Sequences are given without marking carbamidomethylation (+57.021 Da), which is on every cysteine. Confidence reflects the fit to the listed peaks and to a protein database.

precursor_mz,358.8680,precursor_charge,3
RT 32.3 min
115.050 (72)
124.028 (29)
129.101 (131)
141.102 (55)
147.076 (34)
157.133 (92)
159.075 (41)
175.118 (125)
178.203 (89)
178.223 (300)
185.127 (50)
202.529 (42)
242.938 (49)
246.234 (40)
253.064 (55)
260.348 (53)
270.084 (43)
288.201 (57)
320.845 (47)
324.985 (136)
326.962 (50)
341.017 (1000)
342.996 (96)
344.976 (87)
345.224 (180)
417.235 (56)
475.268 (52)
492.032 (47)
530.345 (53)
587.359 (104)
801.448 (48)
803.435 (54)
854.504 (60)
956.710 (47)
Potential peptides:
1. LASSEK(+114.04)GIR: confident, 99%
PTMs: a diglycine remnant of ubiquitin on K6; Calculated mass: 1073.5829 Da; Share of listed intensity explained: 19%; Bond coverage: 6 of 8; Protein: Ribosomal RNA processing protein 1 homolog B (RRP1B, Q14684); Taxon: Homo sapiens; Neutral mass: 1073.582 Da; Residues whose order the peaks leave open: L1-A2, S4-E5
Explained peaks: 175.118 is y1+ +R, 288.201 is y2+ +I, 345.224 is y3+ +G, 587.359 is y4+ +K(+114.04), 803.435 is y6+ +SE, 185.127 is b2+ +LA, 157.133 is a2+

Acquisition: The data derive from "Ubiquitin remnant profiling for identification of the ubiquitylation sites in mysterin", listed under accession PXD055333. The specimen is from Homo sapiens. Sample details: strain: HEK293T; material: cells; genotype: mysterin RING finger and RZ finger mutant (H4014N/H4509A) overexpression; extract: K-ε-GG ubiquitin remnant peptide enrichment. Proteolysis was carried out with trypsin. Fragment spectra were generated by HCD and measured on Orbitrap Fusion Lumos.